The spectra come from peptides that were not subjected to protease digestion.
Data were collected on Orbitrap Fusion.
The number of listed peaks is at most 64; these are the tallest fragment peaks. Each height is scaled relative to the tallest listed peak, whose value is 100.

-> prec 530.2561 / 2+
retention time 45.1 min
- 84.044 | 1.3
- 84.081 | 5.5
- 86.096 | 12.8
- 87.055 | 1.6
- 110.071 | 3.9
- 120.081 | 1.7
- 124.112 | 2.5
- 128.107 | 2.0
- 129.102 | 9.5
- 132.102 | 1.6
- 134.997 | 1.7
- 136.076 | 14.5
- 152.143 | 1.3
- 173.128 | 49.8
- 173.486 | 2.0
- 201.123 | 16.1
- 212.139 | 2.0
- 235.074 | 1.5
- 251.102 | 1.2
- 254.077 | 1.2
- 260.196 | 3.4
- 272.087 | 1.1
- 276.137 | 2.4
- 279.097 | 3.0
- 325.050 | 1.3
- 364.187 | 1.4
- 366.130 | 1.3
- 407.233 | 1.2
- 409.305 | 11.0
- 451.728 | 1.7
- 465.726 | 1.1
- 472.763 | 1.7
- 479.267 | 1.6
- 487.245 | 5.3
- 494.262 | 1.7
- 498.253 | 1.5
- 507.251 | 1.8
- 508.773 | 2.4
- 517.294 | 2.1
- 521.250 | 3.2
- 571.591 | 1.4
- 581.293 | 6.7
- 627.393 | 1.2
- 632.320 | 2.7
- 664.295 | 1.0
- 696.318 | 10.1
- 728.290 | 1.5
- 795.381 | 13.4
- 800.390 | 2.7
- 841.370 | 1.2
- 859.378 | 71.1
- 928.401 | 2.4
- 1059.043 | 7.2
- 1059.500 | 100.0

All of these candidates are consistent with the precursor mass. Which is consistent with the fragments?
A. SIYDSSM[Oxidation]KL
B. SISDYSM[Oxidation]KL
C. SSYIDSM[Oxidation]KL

It is A, SIYDSSM[Oxidation]KL.

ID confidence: 99%
Fragment assignments:
84.081 → imm(K-NH3)
86.096 → imm(L/I)
132.102 → y1
136.076 → imm(Y)
173.128 → a2
201.123 → b2
235.074 → internal-SM[Oxidation]
251.102 → internal-YD-CO
260.196 → y2
276.137 → internal-M[Oxidation]K
279.097 → internal-YD
364.187 → b3
366.130 → internal-YDS
407.233 → y3
494.262 → y4
498.253 → prec-CH4SO^2+
517.294 → y5-CH4SO
521.250 → prec-H2O^2+
581.293 → y5
632.320 → y6-CH4SO
696.318 → y6
795.381 → y7-CH4SO
841.370 → y7-H2O
859.378 → y7
928.401 → b8
1059.500 → prec